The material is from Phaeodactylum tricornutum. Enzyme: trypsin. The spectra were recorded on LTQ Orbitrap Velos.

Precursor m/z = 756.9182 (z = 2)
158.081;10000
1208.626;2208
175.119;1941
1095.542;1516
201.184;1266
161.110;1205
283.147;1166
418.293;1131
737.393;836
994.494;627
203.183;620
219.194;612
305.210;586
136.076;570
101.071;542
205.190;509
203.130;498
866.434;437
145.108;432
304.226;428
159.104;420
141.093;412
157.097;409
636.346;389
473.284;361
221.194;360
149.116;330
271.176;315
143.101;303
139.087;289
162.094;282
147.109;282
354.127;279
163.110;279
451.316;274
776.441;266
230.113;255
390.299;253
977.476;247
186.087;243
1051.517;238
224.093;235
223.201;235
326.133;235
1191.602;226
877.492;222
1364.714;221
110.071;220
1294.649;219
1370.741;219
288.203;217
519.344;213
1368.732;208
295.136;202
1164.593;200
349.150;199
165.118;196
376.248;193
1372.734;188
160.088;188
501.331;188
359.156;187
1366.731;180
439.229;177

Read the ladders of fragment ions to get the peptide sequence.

A neutral mass of 1511.822 Da follows from the precursor at m/z 756.9182 with charge 2+.

y series, read from the C-terminus, beginning at water plus a proton (19.018):
y1 175.119: +156.101 = R
y2 288.203: +113.084 = L/I
y4 473.284: +185.081 = tentatively A + N, or G + Q, order unknown
y5 636.346: +163.062 = Y
y6 737.393: +101.047 = T
y7 866.434: +129.041 = a gap consistent with E
y8 994.494: +128.060 = Q
y9 1095.542: +101.048 = T
End of the y ladder to MH+: 417.29 = L/I with the terminal +304.21

From a start of one proton (1.007), the b ions read from the N-terminal end:
b1 418.293: +417.286 = L/I with the terminal +304.21
b2 519.344: +101.051 = T
b4 776.441: +257.097 = tentatively A + W, or C(+57.02) + P, or E + Q, order unknown
b5 877.492: +101.051 = T

Putting the steps together: [iTRAQ8plex]-LTQ[129.041 Da]TY[185.081 Da]LR. This is not a full sequence. Each L may be isoleucine.

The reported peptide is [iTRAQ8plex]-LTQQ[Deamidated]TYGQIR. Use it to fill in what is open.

- Q[Deamidated]: calculated 129.043, observed 129.041
- GQ: calculated 185.080, observed 185.081
Peptide mass: 1511.825 Da (calculated).

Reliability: 98%
Fragment matches:
mz,ion
101.071,imm(Q)
136.076,imm(Y)
175.119,y1
271.176,y2-NH3
288.203,y2
305.210,whole tag
349.150,int YGQ
359.156,int TQQ[Deamidated]
390.299,a1
418.293,b1
473.284,y4
501.331,b2-H2O
519.344,b2
636.346,y5
737.393,y6
776.441,b4
866.434,y7
877.492,b5
977.476,y8-NH3
994.494,y8
1095.542,y9